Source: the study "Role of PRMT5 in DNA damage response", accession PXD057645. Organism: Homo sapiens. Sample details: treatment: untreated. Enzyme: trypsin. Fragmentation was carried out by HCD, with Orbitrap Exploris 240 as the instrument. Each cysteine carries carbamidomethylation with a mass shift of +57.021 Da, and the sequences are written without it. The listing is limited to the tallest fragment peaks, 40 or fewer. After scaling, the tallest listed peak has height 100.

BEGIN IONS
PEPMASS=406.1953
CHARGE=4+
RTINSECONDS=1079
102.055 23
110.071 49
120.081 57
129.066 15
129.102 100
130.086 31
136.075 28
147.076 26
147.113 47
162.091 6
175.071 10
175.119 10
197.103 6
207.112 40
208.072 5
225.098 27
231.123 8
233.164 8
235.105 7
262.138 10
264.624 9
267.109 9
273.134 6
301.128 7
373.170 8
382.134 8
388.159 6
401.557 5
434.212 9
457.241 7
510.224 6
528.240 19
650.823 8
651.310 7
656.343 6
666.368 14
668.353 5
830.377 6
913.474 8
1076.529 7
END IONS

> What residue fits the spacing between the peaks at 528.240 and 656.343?
The residue mass of lysine (K) is 128.095, which matches the gap of 128.103.

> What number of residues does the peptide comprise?
It has 14 residues.

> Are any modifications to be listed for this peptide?
The answer is no.

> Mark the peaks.
102.055 = Imm-E; 110.071 = Imm-H; 120.081 = Imm-F; 129.102 = y1-H2O; 130.086 = y1-NH3; 136.075 = Imm-Y; 147.076 = a2; 147.113 = y1; 175.071 = b2; 197.103 = internal SH-CO; 207.112 = internal SF-CO; 225.098 = internal SH; 235.105 = internal SF; 262.138 = y2; 264.624 = y4²⁺; 267.109 = internal HE; 273.134 = internal HY-CO; 301.128 = internal HY; 373.170 = y3-H2O; 382.134 = internal HED; 388.159 = internal SHY; 434.212 = y11³⁺; 457.241 = y8²⁺; 510.224 = y4-H2O; 528.240 = y4; 650.823 = y11²⁺; 656.343 = y5; 913.474 = y8; 1076.529 = y9

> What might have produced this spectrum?
SSFSHYSGLKHEDK 99%

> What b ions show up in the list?
b2.

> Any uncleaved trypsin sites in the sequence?
Count: 1. Location: after K10.